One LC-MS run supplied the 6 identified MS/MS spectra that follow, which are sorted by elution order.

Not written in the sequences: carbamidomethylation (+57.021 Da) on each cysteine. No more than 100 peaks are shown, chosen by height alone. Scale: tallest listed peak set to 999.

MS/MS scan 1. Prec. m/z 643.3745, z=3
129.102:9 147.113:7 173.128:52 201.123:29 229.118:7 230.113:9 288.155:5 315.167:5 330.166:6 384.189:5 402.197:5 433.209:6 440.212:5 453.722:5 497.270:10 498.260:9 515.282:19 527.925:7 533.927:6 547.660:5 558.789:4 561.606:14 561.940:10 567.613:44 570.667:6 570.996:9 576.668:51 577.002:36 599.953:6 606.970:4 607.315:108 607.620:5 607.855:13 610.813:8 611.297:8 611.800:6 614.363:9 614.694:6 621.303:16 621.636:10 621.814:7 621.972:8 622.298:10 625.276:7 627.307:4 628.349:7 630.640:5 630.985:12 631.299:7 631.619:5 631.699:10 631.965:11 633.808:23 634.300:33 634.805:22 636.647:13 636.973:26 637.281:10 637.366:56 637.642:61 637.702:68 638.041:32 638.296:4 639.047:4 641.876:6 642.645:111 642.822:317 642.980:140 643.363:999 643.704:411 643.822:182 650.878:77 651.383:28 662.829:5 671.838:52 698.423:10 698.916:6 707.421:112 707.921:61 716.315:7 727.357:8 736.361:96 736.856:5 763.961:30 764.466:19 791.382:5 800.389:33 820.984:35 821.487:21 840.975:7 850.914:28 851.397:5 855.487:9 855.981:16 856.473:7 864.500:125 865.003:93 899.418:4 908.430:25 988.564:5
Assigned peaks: 129.10 (y1-H2O); 147.11 (y1); 173.13 (a2); 201.12 (b2); 288.16 (b3); 315.17 (internal LSN); 384.19 (b4-H2O); 402.20 (b4); 497.27 (b5-H2O); 498.26 (b5-NH3); 515.28 (b5); 547.66 (y14(3+)); 576.67 (y15(3+)); 577.00 (y15(3+) isotope); 614.36 (y16(3+)); 614.69 (y16(3+) isotope); 637.37 (prec-H2O(3+)); 637.70 (prec-H2O(3+) isotope); 638.04 (prec-H2O(3+) 2nd isotope); 650.88 (y11(2+)); 651.38 (y11(2+) isotope); 707.42 (y12(2+)); 707.92 (y12(2+) isotope); 763.96 (y13(2+)); 764.47 (y13(2+) isotope); 820.98 (y14(2+)); 821.49 (y14(2+) isotope); 840.98 (b15(2+)); 855.49 (y15-H2O(2+)); 855.98 (y15-NH3(2+)); 864.50 (y15(2+)); 865.00 (y15(2+) isotope); 988.56 (y8)
ID: SLSNLLSPKPHKQIHTK
Probability correct: 99%
Alternatives: none found
Backbone bonds with an ion: 9 of 16

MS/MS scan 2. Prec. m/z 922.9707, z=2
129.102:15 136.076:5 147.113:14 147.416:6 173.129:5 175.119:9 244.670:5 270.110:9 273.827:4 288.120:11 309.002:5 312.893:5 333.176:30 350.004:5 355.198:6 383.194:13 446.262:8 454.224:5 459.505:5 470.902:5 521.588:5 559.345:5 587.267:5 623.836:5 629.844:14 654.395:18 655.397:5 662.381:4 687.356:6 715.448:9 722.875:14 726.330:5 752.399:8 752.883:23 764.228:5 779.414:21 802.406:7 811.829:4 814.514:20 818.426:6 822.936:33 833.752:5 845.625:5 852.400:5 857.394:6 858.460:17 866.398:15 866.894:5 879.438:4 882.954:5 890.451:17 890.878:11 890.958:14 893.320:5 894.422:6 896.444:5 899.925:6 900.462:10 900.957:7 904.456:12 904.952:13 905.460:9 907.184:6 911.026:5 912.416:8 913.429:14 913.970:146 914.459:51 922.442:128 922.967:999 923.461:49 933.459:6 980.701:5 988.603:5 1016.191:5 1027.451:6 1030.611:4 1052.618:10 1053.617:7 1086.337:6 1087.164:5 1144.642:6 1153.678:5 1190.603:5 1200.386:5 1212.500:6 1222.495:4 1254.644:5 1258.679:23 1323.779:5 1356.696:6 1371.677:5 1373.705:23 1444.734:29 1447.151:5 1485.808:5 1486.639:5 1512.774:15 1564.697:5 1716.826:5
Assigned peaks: 129.10 (y1-H2O); 147.11 (y1); 270.11 (b3-H2O); 288.12 (b3); 333.18 (y3); 383.19 (b4-H2O); 446.26 (y4); 454.22 (b5-H2O); 559.35 (y5); 587.27 (b6); 629.84 (y11(2+)); 687.36 (y12(2+)); 715.45 (y6); 722.88 (y13(2+)); 779.41 (y14(2+)); 814.51 (y7); 822.94 (y15(2+)); 858.46 (y16(2+)); 913.97 (prec-H2O(2+)); 914.46 (prec-NH3(2+)); 922.97 (prec(2+)); 923.46 (prec(2+) isotope); 1144.64 (y10); 1258.68 (y11); 1356.70 (y12-NH3); 1373.71 (y12); 1444.73 (y13); 1512.77 (b14)
ID: EASLADNNTDVRLIGEK
Probability correct: 99%
Alternatives: none found
Backbone bonds with an ion: 13 of 16

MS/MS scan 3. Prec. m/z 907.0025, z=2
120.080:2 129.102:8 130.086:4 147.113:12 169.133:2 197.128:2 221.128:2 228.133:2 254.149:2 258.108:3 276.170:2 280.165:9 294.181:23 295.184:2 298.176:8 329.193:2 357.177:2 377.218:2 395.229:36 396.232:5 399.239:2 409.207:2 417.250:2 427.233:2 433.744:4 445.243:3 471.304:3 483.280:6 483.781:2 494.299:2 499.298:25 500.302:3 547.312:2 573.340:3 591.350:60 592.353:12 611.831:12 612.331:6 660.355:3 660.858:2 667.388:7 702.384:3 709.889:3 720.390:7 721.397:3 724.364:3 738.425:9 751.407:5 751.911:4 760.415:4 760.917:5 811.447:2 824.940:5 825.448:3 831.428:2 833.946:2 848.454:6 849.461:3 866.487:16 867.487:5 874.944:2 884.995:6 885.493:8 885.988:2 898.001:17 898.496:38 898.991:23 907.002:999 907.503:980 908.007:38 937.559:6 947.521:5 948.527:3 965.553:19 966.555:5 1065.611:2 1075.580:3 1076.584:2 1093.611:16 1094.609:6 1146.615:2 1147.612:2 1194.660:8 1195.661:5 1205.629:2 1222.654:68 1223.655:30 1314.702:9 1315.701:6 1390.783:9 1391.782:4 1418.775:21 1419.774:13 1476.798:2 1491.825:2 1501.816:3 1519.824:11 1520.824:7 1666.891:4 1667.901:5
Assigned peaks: 120.08 (imm. F); 129.10 (y1-H2O); 130.09 (y1-NH3); 147.11 (y1); 169.13 (internal PV-CO); 197.13 (internal PV); 228.13 (internal QV); 258.11 (internal QE); 276.17 (y2-H2O); 280.17 (internal PVT-H2O); 294.18 (y2); 295.18 (y2 isotope); 298.18 (internal PVT); 329.19 (b3); 357.18 (internal VQE); 377.22 (y3-H2O); 395.23 (y3); 396.23 (y3 isotope); 433.74 (b9(2+)); 445.24 (internal PVTF); 471.30 (a5); 483.28 (b10(2+)); 483.78 (b10(2+) isotope); 494.30 (y4); 499.30 (b5); 500.30 (b5 isotope); 547.31 (b11(2+)); 573.34 (y5-H2O); 591.35 (y5); 592.35 (y5 isotope); 611.83 (b12(2+)); 612.33 (b12(2+) isotope); 660.36 (b13(2+)); 660.86 (b13(2+) isotope); 667.39 (b7); 702.38 (y6-H2O); 709.89 (b14(2+)); 720.39 (y6); 721.40 (y6 isotope); 738.43 (b8); 751.41 (b15-H2O(2+)); 751.91 (b15-H2O(2+) isotope); 760.42 (b15(2+)); 760.92 (b15(2+) isotope); 824.94 (b16-H2O(2+)); 825.45 (b16-H2O(2+) isotope); 831.43 (y7-NH3); 833.95 (b16(2+)); 848.45 (y7); 849.46 (y7 isotope); 866.49 (b9); 867.49 (b9 isotope); 898.00 (prec-H2O(2+)); 898.50 (prec-NH3(2+)); 898.99 (prec-NH3(2+) isotope); 907.00 (prec(2+)); 907.50 (prec(2+) isotope); 908.01 (prec(2+) 2nd isotope); 937.56 (a10); 947.52 (y8); 948.53 (y8 isotope); 965.55 (b10); 966.56 (b10 isotope); 1065.61 (a11); 1075.58 (y9); 1076.58 (y9 isotope); 1093.61 (b11); 1094.61 (b11 isotope); 1146.62 (y10); 1147.61 (y10 isotope); 1194.66 (a12); 1195.66 (a12 isotope); 1205.63 (b12-NH3); 1222.65 (b12); 1223.66 (b12 isotope); 1314.70 (y12); 1315.70 (y12 isotope); 1390.78 (a14); 1391.78 (a14 isotope); 1418.78 (b14); 1419.77 (b14 isotope); 1491.83 (a15); 1501.82 (b15-H2O); 1519.82 (b15); 1520.82 (b15 isotope); 1666.89 (b16); 1667.90 (b16 isotope)
ID: RATGLPAAQVQEPVTFK
Probability correct: 99%
Alternatives: none found
Backbone bonds with an ion: 12 of 16

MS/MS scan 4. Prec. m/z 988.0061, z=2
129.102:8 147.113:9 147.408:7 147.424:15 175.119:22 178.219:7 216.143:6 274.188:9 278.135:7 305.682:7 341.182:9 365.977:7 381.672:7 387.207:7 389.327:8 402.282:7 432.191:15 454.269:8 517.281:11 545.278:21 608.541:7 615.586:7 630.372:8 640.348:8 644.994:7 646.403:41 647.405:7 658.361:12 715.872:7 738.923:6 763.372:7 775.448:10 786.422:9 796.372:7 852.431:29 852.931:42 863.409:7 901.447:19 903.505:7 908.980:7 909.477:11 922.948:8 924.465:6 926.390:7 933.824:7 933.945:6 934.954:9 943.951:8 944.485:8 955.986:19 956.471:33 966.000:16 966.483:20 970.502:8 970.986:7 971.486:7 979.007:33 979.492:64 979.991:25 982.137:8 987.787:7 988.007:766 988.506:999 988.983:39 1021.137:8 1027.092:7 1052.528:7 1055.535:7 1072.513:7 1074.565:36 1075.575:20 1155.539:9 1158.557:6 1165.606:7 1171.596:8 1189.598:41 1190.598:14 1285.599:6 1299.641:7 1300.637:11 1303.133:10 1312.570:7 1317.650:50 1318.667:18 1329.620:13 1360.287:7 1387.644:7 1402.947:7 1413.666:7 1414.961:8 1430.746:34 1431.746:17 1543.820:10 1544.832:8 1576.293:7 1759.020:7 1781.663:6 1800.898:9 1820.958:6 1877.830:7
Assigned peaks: 175.12 (y1); 274.19 (y2); 387.21 (internal ICL); 402.28 (y3); 432.19 (b4); 517.28 (a5); 545.28 (b5); 640.35 (b6-H2O); 646.40 (y5); 647.41 (y5 isotope); 658.36 (b6); 715.87 (y12(2+)); 775.45 (y6); 786.42 (b7); 852.43 (y14(2+)); 852.93 (y14(2+) isotope); 901.45 (b8); 903.51 (y7); 908.98 (y15(2+)); 909.48 (y15(2+) isotope); 979.01 (prec-H2O(2+)); 979.49 (prec-NH3(2+)); 979.99 (prec-NH3(2+) isotope); 988.01 (prec(2+)); 988.51 (prec(2+) isotope); 1072.51 (b10); 1074.57 (y9); 1075.58 (y9 isotope); 1171.60 (y10-H2O); 1189.60 (y10); 1190.60 (y10 isotope); 1299.64 (y11-H2O); 1300.64 (y11-NH3); 1312.57 (b12-NH3); 1317.65 (y11); 1329.62 (b12); 1430.75 (y12); 1431.75 (y12 isotope); 1543.82 (y13); 1544.83 (y13 isotope); 1800.90 (b16)
ID: TGICLLQDGNQEPFKVR
Probability correct: 99%
Alternatives: none found
Backbone bonds with an ion: 13 of 16

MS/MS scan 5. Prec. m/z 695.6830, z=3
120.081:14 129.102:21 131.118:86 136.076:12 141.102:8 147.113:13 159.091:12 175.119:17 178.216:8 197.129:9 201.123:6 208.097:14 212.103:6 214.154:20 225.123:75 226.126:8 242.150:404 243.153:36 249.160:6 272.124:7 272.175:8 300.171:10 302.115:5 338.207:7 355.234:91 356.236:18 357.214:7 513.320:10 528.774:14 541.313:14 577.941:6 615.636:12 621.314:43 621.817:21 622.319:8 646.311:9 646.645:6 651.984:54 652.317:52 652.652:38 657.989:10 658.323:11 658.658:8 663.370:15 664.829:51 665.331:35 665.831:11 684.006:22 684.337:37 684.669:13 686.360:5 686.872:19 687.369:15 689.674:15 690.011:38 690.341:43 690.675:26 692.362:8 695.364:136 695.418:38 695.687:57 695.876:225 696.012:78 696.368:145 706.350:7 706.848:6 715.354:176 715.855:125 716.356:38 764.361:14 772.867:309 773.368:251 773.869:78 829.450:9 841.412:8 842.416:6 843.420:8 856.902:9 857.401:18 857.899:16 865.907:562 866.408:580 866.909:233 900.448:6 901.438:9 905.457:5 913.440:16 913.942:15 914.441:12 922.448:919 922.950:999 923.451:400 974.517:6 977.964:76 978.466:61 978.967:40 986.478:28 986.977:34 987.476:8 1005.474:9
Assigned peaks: 120.08 (imm. F); 159.09 (imm. W); 175.12 (y1); 214.15 (a2); 225.12 (b2-NH3); 226.13 (b2-NH3 isotope); 242.15 (b2); 243.15 (b2 isotope); 272.18 (internal LW-CO); 300.17 (internal LW); 302.12 (internal WD); 338.21 (b3-NH3); 355.23 (b3); 356.24 (b3 isotope); 513.32 (a4); 528.77 (y8(2+)); 541.31 (b4); 621.31 (y10(2+)); 621.82 (y10(2+) isotope); 622.32 (y10(2+) 2nd isotope); 657.99 (y16(3+)); 658.32 (y16(3+) isotope); 658.66 (y16(3+) 2nd isotope); 664.83 (y11(2+)); 665.33 (y11(2+) isotope); 665.83 (y11(2+) 2nd isotope); 689.67 (prec-H2O(3+)); 690.01 (prec-NH3(3+)); 690.34 (prec-NH3(3+) isotope); 690.68 (prec-NH3(3+) 2nd isotope); 695.69 (prec(3+)); 706.35 (y12-H2O(2+)); 706.85 (y12-H2O(2+) isotope); 715.35 (y12(2+)); 715.86 (y12(2+) isotope); 716.36 (y12(2+) 2nd isotope); 764.36 (y13-NH3(2+)); 772.87 (y13(2+)); 773.37 (y13(2+) isotope); 773.87 (y13(2+) 2nd isotope); 843.42 (y6); 856.90 (y14-H2O(2+)); 857.40 (y14-NH3(2+)); 857.90 (y14-NH3(2+) isotope); 865.91 (y14(2+)); 866.41 (y14(2+) isotope); 866.91 (y14(2+) 2nd isotope); 901.44 (b8); 913.44 (y15-H2O(2+)); 913.94 (y15-H2O(2+) isotope); 914.44 (y15-H2O(2+) 2nd isotope); 922.45 (y15(2+)); 922.95 (y15(2+) isotope); 923.45 (y15(2+) 2nd isotope); 977.96 (y16-NH3(2+)); 978.47 (y16-NH3(2+) isotope); 978.97 (y16-NH3(2+) 2nd isotope); 986.48 (y16(2+)); 986.98 (y16(2+) isotope); 987.48 (y16(2+) 2nd isotope)
ID: LQLWDTSGQGRFCTIFR
Probability correct: 99%
Alternatives: none found
Backbone bonds with an ion: 11 of 16

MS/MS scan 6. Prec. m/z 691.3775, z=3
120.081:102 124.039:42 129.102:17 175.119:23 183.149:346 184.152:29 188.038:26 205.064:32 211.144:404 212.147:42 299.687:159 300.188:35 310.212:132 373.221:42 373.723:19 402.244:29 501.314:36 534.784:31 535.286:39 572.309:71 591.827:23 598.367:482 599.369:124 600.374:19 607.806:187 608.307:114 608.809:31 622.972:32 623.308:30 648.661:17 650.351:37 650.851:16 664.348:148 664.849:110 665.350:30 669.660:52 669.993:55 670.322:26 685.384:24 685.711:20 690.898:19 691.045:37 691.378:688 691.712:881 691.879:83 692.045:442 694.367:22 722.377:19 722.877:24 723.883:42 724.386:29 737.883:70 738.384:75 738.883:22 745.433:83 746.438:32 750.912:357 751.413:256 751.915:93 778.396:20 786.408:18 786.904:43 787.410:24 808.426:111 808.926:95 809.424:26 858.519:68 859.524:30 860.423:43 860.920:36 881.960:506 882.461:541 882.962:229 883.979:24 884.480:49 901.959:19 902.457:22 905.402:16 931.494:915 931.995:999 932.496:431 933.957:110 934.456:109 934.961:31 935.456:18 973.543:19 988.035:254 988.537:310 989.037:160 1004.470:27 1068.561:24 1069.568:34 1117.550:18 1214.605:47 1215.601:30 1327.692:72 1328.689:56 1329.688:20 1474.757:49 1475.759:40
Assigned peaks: 120.08 (imm. F); 175.12 (y1); 183.15 (a2); 184.15 (a2 isotope); 211.14 (b2); 212.15 (b2 isotope); 299.69 (y5(2+)); 300.19 (y5(2+) isotope); 310.21 (b3); 373.22 (y6(2+)); 373.72 (y6(2+) isotope); 402.24 (y3); 501.31 (y4); 572.31 (b5); 598.37 (y5); 599.37 (y5 isotope); 600.37 (y5 2nd isotope); 607.81 (b10(2+)); 608.31 (b10(2+) isotope); 608.81 (b10(2+) 2nd isotope); 664.35 (b11(2+)); 664.85 (b11(2+) isotope); 665.35 (b11(2+) 2nd isotope); 691.38 (prec(3+)); 691.71 (prec(3+) isotope); 692.05 (prec(3+) 2nd isotope); 694.37 (y11(2+)); 737.88 (b12(2+)); 738.38 (b12(2+) isotope); 738.88 (b12(2+) 2nd isotope); 745.43 (y6); 746.44 (y6 isotope); 750.91 (y12(2+)); 751.41 (y12(2+) isotope); 751.92 (y12(2+) 2nd isotope); 786.41 (b13(2+)); 808.43 (y13(2+)); 808.93 (y13(2+) isotope); 809.42 (y13(2+) 2nd isotope); 858.52 (y7); 859.52 (y7 isotope); 881.96 (y14(2+)); 882.46 (y14(2+) isotope); 882.96 (y14(2+) 2nd isotope); 931.49 (y15(2+)); 932.00 (y15(2+) isotope); 932.50 (y15(2+) 2nd isotope); 973.54 (y8); 988.04 (y16(2+)); 988.54 (y16(2+) isotope); 989.04 (y16(2+) 2nd isotope); 1214.61 (b10); 1215.60 (b10 isotope); 1327.69 (b11); 1328.69 (b11 isotope); 1329.69 (b11 2nd isotope); 1474.76 (b12); 1475.76 (b12 isotope)
ID: PLVFDLREEDLFPVVQR
Probability correct: 99%
Alternatives: none found
Backbone bonds with an ion: 13 of 16

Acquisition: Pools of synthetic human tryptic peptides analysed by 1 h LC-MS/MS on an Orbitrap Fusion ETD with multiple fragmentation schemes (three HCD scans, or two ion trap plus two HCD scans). MS/MS fragmentation: HCD. Source: synthetic peptides.